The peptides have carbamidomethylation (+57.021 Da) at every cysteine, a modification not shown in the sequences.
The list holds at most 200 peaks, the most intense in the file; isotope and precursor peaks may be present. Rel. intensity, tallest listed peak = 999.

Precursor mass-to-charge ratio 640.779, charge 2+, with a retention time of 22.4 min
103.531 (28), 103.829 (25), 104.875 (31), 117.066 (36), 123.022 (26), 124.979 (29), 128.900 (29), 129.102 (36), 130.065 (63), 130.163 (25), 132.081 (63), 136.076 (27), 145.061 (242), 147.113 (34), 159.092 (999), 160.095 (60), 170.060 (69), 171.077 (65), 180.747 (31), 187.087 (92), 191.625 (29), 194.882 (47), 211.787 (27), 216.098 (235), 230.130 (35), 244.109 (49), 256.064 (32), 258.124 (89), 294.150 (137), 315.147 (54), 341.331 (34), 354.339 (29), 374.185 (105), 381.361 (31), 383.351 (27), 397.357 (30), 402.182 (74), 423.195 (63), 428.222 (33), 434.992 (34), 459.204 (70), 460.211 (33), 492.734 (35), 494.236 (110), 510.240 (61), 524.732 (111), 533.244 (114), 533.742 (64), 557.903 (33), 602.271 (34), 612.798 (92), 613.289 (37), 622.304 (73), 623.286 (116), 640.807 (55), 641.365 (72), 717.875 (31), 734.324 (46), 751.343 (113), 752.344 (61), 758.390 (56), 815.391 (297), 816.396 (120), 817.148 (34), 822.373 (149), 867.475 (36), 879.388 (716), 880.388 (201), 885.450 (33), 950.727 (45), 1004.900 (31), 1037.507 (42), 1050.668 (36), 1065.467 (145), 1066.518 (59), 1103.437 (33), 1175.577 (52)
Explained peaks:
  117.07 a2
  129.10 y1-H2O
  145.06 b2
  147.11 y1
  159.09 Imm-W
  160.10 Imm-W isotope
  216.10 b3
  230.13 int. AW-CO
  244.11 int. WG
  258.12 int. AW
  294.15 y2
  315.15 int. GAW
  374.19 a4
  402.18 b4
  423.20 y3
  459.20 b5
  460.21 b5 isotope
  494.24 y4
  524.73 y9-NH3^2
  533.24 y9^2
  533.74 y9^2 isotope
  623.29 y5
  734.32 y6-NH3
  751.34 y6
  752.34 y6 isotope
  815.39 y8-CH4SO
  816.40 y8-CH4SO isotope
  822.37 y7
  879.39 y8
  880.39 y8 isotope
  1065.47 y9
Possible sequences:
* SGAWGAQEAEM(+15.99)K [0.99]
Theoretical neutral mass: 1279.5503 Da; Matched intensity: 71%; Bond coverage: 10 of 11; Protein's organism: Homo sapiens; Order not fixed by the main ion series: S1-G2

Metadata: The sample material stems from Homo sapiens. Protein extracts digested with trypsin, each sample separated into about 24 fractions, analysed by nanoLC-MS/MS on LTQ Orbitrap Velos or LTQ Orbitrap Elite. Peptides were produced with trypsin as the protease. Fragmentation by HCD.